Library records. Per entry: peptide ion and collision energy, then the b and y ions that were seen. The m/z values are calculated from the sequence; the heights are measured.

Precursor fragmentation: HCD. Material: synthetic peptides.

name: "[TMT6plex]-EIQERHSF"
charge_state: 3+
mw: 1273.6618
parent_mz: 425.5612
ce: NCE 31
msms:
- [166.086, 49, "y1"]
- [253.118, 25, "y2"]
- [359.213, 48, "b1"]
- [443.253, 100, "b5++"]
- [472.297, 29, "b2"]
- [511.783, 50, "b6++"]
- [546.278, 17, "y4"]
- [555.299, 28, "b7++"]
- [600.355, 13, "b3"]
- [675.321, 17, "y5"]
- [729.398, 15, "b4"]
- [803.379, 9, "y6"]
- [885.499, 15, "b5"]

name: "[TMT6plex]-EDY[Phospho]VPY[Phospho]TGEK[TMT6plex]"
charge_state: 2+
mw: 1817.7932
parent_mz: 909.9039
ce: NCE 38
msms:
- [359.213, 31, "b1"]
- [376.276, 51, "y1"]
- [474.240, 100, "b2"]
- [502.239, 5, "y6++"]
- [505.318, 10, "y2"]
- [562.340, 27, "y3"]
- [663.387, 29, "y4"]
- [717.269, 67, "b3"]
- [816.338, 60, "b4"]
- [913.391, 3, "b5"]
- [1003.470, 62, "y6"]
- [1102.538, 9, "y7"]
- [1156.420, 3, "b6"]
- [1345.568, 6, "y8"]
- [1443.532, 2, "b9"]

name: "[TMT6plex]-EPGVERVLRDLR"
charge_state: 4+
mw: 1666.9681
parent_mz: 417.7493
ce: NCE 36
msms:
- [175.119, 17, "y1"]
- [288.203, 100, "y2"]
- [309.866, 12, "y7+++"]
- [336.711, 5, "y5++"]
- [352.881, 3, "y8+++"]
- [359.213, 75, "b1"]
- [386.245, 5, "y6++"]
- [403.230, 10, "y3"]
- [404.911, 2, "y10+++"]
- [422.589, 9, "b9+++"]
- [437.261, 79, "y11+++"]
- [449.253, 7, "b6++"]
- [460.931, 37, "b10+++"]
- [498.787, 4, "b7++"]
- [513.287, 66, "b3"]
- [555.329, 5, "b8++"]
- [606.862, 4, "y10++"]
- [612.355, 11, "b4"]
- [655.389, 18, "y11++"]
- [741.398, 2, "b5"]

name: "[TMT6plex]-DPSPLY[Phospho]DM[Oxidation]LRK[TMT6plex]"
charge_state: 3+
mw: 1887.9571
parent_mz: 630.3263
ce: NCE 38
msms:
- [266.692, 5, "y2++"]
- [323.234, 12, "y3++"]
- [345.197, 100, "b1"]
- [376.276, 26, "y1"]
- [396.752, 13, "y4++"]
- [442.250, 3, "b2"]
- [529.282, 22, "b3"]
- [680.849, 4, "y8++"]
- [739.419, 7, "b5"]
- [772.891, 8, "y10++"]
- [982.448, 1, "b6"]
- [1097.475, 5, "b7"]

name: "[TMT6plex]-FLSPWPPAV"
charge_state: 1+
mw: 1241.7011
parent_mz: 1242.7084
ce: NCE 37
msms:
- [189.123, 3, "y2"]
- [286.176, 41, "y3"]
- [377.239, 81, "b1"]
- [383.229, 100, "y4"]
- [490.323, 65, "b2"]
- [577.355, 95, "b3"]
- [674.407, 6, "b4"]
- [860.487, 14, "b5"]